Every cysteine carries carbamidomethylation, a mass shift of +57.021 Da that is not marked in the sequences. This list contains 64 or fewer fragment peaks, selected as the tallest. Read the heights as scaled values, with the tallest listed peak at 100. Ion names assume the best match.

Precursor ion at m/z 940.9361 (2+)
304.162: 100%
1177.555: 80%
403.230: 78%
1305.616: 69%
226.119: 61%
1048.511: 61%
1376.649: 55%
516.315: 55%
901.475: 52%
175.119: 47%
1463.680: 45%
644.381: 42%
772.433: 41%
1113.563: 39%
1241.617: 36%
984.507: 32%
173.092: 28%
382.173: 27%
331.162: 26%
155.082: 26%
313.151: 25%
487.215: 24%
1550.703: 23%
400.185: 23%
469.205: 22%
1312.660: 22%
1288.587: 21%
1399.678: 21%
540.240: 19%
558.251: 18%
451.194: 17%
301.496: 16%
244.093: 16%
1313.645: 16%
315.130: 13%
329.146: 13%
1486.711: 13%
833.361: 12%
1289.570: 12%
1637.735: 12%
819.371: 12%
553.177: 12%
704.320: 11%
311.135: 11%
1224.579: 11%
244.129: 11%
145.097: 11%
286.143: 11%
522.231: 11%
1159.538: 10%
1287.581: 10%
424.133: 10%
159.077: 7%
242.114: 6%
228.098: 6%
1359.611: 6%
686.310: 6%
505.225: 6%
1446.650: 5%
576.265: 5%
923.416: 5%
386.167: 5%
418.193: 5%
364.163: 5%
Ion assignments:
175.119	y1+ +R
304.162	y2+ +E
403.230	y3+ +V
516.315	y4+ +L
772.433	y6+ +QQ
901.475	y7+ +E
1048.511	y8+ +M[Oxidation]
1177.555	y9+ +E
1305.616	y10+ +Q
1376.649	y11+ +A
1463.680	y12+ +S
1550.703	y13+ +S
1637.735	y14+ +S
819.371	y14++
173.092	b2+ +AT
244.129	b3+ +A
331.162	b4+ +S
418.193	b5+ +S
505.225	b6+ +S
576.265	b7+ +A
704.320	b8+ +Q
833.361	b9+ +E
984.507	y8-CH4SO+
1159.538	y9-H2O+
1241.617	y10-CH4SO+
1288.587	y10-NH3+
1359.611	y11-NH3+
1399.678	y12-CH4SO+
1446.650	y12-NH3+
1486.711	y13-CH4SO+
155.082	b2-H2O+
226.119	b3-H2O+
313.151	b4-H2O+
400.185	b5-H2O+
487.215	b6-H2O+
558.251	b7-H2O+
686.310	b8-H2O+
145.097	a2+
159.077	internal AS
311.135	internal AQE-H2O
329.146	internal AQE
386.167	internal EQQ
Best hit: ATASSSAQEM[Oxidation]EQQLVER [firm, 99%]
Mods: oxidation on M10 | Bond coverage: 14 of 16 | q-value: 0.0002 | Source protein: COP9 signalosome subunit 7B (COPS7B, A0A8V0Z1Y4) | Position in protein: 358-374 | Species: Gallus gallus | Observed mass: 1879.858 Da

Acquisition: Conditions of this sample: organism: Gallus gallus; fraction: high-pH fraction 7. Peptides were generated by digestion with trypsin. Instrument and fragmentation method: Q Exactive, HCD.